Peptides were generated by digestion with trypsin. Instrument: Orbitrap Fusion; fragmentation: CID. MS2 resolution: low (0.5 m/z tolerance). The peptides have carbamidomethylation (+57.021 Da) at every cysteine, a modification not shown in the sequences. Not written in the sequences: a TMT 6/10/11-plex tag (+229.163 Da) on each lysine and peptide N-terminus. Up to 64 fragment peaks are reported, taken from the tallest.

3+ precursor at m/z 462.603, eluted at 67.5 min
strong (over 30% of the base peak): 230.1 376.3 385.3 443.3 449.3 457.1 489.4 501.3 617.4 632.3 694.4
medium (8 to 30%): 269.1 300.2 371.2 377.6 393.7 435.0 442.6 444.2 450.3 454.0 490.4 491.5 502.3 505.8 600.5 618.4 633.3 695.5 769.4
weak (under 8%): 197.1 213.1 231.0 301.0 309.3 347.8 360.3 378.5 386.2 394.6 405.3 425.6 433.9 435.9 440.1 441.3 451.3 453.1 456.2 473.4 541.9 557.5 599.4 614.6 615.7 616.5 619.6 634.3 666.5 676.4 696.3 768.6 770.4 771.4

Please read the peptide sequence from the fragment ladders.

For precursor m/z 462.603 and charge 3+: neutral mass 1384.787 Da.

From the C-terminus, the y series, with water plus one proton (19.018) as its origin:
y1 376.3: +357.3 = K(+229.16)
y2 489.4: +113.1 = L/I
y3 617.4: +128.0 = Q
Remainder from the last y ion to MH+: 768.4 = a stretch of undetermined residues

b ions in order from the N-terminus, measured from a proton (1.007):
b 501.3: +500.3 = a gap, perhaps D + R, after taking off the terminal +229.16
b 632.3: +131.0 = M
b 769.4: +137.1 = H
Subtract the last b ion from the whole peptide (MH+, less water): 598.4 = a stretch of undetermined residues

So far the sequence reads <500.3>MHQLK, with masses in place of the unread parts. Leu and Ile weigh the same, so both are written L.

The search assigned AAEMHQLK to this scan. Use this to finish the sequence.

500.3: (+229.16)-AAE, 500.280 by calculation
The whole peptide comes to 1384.790 Da, against 1384.787 measured.

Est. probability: 99%
Fragment ions: {"y1": 376.3, "y4²⁺": 377.6, "b5²⁺": 385.3, "y5²⁺": 443.3, "b6²⁺": 449.3, "a3": 473.4, "y2": 489.4, "y2 iso1": 490.4, "b3": 501.3, "b3 iso1": 502.3, "b7²⁺": 505.8, "y3-H2O": 599.4, "y3-NH3": 600.5, "y3": 617.4, "y3 iso1": 618.4, "b4": 632.3, "b4 iso1": 633.3, "b5": 769.4, "b5 iso1": 770.4}